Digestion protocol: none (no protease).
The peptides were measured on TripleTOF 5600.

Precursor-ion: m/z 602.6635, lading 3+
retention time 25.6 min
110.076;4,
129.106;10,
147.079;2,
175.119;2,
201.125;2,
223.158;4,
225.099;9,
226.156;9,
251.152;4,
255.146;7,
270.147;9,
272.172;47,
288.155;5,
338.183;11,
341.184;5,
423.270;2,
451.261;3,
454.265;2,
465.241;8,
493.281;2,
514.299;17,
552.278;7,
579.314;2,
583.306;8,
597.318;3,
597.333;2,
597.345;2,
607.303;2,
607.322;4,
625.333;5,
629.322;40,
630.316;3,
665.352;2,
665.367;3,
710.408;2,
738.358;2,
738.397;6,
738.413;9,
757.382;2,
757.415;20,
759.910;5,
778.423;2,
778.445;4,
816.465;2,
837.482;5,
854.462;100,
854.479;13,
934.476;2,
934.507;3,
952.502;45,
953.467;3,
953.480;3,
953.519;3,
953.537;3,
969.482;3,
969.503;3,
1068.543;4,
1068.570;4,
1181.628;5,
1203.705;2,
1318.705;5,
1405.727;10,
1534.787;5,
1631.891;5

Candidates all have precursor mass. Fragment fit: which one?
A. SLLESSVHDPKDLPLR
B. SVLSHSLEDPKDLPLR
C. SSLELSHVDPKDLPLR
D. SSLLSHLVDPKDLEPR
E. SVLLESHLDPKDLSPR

Answer: D (SSLLSHLVDPKDLEPR). Totals of matched b and y ions: 5 for A, 4 for B, 7 for C, 19 for D and 4 for E.

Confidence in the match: very high
Peak labels: 147.079: a2, 175.119: y1, 201.125: int SL, 225.099: int SH, 226.156: int PK, 251.152: int HL, 255.146: y2-NH3, 270.147: b3-H2O, 272.172: y2, 288.155: b3, 338.183: int LSH, 341.184: int DPK, 454.265: int PKDL, 514.299: y4, 583.306: int PKDLE, 597.333: a6, 607.322: b6-H2O, 625.333: b6, 629.322: y5, 738.413: b7, 757.415: y6, 759.910: y13^2, 816.465: y14^2, 837.482: b8, 854.479: y7, 934.507: b9-H2O, 952.502: b9, 969.503: y8, 1068.570: y9, 1318.705: y11, 1405.727: y12, 1534.787: b14, 1631.891: b15